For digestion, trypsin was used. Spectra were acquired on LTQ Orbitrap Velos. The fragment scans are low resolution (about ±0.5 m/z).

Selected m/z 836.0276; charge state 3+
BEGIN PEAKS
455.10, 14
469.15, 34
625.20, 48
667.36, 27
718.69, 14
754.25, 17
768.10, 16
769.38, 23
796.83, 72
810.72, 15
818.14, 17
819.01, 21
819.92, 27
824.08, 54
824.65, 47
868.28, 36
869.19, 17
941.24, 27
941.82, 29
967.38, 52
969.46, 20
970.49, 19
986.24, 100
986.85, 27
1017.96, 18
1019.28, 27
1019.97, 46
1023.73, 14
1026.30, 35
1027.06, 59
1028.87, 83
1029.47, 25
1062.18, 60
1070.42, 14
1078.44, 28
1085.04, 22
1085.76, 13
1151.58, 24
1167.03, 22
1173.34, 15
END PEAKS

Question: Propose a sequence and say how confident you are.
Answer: FGFCPMAAHEEICTTNEGVMYR (secure, 99%)

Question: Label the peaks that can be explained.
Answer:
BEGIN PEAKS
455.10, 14 b4+
469.15, 34 y3+
625.20, 48 y5+
667.36, 27 b12++
718.69, 14 b13++
754.25, 17 y6+ or b7+
768.10, 16 y20+++
769.38, 23 b14++
796.83, 72 none
810.72, 15 b15-H2O++
818.14, 17 none
819.01, 21 none
819.92, 27 b15++
824.08, 54 none
824.65, 47 none
868.28, 36 y7+
869.19, 17 y7+ isotope
941.24, 27 none
941.82, 29 b17++
967.38, 52 none
969.46, 20 y8+
970.49, 19 none
986.24, 100 none
986.85, 27 none
1017.96, 18 none
1019.28, 27 b19++
1019.97, 46 none
1023.73, 14 none
1026.30, 35 y18++
1027.06, 59 none
1028.87, 83 none
1029.47, 25 none
1062.18, 60 none
1070.42, 14 y9+
1078.44, 28 y19++
1085.04, 22 b20++
1085.76, 13 none
1151.58, 24 y20++
1167.03, 22 none
1173.34, 15 y10+
END PEAKS

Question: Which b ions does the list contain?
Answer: b4, b12, b13, b14, b15, b17, b19 and b20.